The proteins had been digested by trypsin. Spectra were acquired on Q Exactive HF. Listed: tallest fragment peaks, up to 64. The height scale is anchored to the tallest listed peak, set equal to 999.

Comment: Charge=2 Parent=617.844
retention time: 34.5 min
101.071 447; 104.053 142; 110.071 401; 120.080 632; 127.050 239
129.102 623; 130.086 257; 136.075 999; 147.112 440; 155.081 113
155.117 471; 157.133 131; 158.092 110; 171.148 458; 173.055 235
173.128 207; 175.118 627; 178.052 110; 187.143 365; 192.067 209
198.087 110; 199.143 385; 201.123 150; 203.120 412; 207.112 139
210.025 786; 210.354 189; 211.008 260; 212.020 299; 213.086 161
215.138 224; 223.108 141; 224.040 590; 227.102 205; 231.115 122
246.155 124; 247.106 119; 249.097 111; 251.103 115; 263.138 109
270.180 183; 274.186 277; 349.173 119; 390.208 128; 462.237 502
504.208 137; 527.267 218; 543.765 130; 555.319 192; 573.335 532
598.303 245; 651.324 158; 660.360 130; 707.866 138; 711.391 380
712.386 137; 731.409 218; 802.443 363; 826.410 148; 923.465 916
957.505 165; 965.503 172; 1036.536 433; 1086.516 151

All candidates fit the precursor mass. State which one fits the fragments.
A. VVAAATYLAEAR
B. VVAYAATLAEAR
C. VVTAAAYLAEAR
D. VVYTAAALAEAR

Result: B, VVAYAATLAEAR.

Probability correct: 99%
Assigned peaks: 136.075 (imm(Y)), 158.092 (y(1)-NH3), 171.148 (a(2)), 175.118 (y(1)), 199.143 (b(2)), 246.155 (y(2)), 270.180 (b(3)), 660.360 (y(6)), 731.409 (y(7)), 802.443 (y(8)), 965.503 (y(9)), 1036.536 (y(10))
Another precursor seems to contribute: GDQSYTLYPDLAHSQR, charge 3, m/z 617.63; its peaks: 173.055 (b(2)), 390.208 (y(3)), 527.267 (y(4)), 598.303 (y(5)), 711.391 (y(6)), 826.410 (y(7)), 923.465 (y(8))